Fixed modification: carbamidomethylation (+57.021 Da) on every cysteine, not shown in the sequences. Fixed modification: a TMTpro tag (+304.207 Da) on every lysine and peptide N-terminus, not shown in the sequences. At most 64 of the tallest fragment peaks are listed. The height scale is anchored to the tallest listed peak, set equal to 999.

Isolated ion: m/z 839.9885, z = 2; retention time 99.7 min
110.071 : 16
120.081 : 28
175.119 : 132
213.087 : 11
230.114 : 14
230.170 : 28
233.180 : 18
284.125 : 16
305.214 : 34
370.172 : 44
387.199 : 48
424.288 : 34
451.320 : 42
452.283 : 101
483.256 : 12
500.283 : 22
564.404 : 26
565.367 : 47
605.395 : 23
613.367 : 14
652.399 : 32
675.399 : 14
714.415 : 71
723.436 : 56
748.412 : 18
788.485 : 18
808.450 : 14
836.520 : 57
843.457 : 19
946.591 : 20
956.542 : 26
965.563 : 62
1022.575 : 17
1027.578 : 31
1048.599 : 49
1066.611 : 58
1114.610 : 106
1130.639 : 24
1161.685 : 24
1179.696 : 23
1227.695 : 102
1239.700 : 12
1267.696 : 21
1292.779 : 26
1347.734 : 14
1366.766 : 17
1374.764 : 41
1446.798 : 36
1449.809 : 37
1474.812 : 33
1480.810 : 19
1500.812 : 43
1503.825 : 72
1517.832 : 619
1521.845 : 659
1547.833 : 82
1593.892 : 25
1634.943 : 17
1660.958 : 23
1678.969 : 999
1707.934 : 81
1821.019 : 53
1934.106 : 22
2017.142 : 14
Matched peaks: y1 (175.119), y3 (387.199), y4 (500.283), y5 (613.367), y6 (714.415), y7 (843.457), y8 (956.542), y9 (1027.578), y10 (1114.610), y11 (1227.695), b1 (452.283), b2 (565.367), b3 (652.399), b4 (723.436), b5 (836.520), b6 (965.563), b7 (1066.611), b8 (1179.696), b9 (1292.779), y3-17 (370.172), y4-17 (483.256), b7-18 (1048.599), b8-18 (1161.685), a1 (424.288), parent (1678.969), F immonium (120.081), intact tag (305.214)
Suggested sequence: FISALETILPDR - 99%
Chemical formula: C71[13C]7H128N16[15N]2O22 | Cleavages seen: 10 of 11 | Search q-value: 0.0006 | Precursor neutral mass: 1677.962 Da | Specificity: one end was not made by the enzyme | Residues whose order the peaks leave open: P10-D11

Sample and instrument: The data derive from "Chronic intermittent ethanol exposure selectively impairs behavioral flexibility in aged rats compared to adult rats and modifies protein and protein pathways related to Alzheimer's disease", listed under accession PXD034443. The sample derives from Rattus norvegicus. Experimental condition: material: hippocampus; time: aged (70 weeks old at start); tmt mix: ethanol gavage and water gavage rats; fraction: 13. Digestion was done with trypsin. The instrument was Q Exactive HF.